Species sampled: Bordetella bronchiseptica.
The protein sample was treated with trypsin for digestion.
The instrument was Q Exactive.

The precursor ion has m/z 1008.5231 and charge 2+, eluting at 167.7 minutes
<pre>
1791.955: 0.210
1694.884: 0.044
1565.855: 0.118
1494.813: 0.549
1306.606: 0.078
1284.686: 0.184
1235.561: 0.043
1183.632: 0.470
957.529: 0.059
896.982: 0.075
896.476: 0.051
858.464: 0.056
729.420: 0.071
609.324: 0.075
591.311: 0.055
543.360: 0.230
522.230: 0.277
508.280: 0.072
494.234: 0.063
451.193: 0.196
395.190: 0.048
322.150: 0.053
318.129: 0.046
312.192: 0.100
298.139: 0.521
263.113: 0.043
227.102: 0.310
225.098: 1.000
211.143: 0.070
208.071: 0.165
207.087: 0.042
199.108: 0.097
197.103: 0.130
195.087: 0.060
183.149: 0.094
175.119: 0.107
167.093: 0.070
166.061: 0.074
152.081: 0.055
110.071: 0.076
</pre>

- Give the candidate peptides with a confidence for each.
  - SHPEAPITPEVEADLAIAR (confident, 99%)

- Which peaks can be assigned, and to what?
  b2 225.10
y14 1494.81
int PEA 298.14
y11 1183.63
int PE 227.10
b5 522.23
y5 543.36
y17 1791.96
b4 451.19
y12 1284.69
a2 197.10
y15 1565.86
y1 175.12
int PIT 312.19
int TP 199.11
int PI-CO 183.15
imm(H) 110.07
int PEAPIT 609.32
y17++ isotope 896.98
y7 729.42
int PI 211.14
a5 494.23
y9 957.53
y8 858.46
b3 322.15
y17++ 896.48
int PEAP 395.19
y16 1694.88
b2-H2O 207.09

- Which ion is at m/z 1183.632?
  Peak at m/z 1183.632, assigned y11: the last 11 residues (PEVEADLAIAR), charge 1+.

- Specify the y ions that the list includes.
  y1, y5, y7, y8, y9, y11, y12, y14, y15, y16 and y17.

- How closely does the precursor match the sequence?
  Taking 1008.5235 as the calculated m/z, the error equals -0.4 ppm.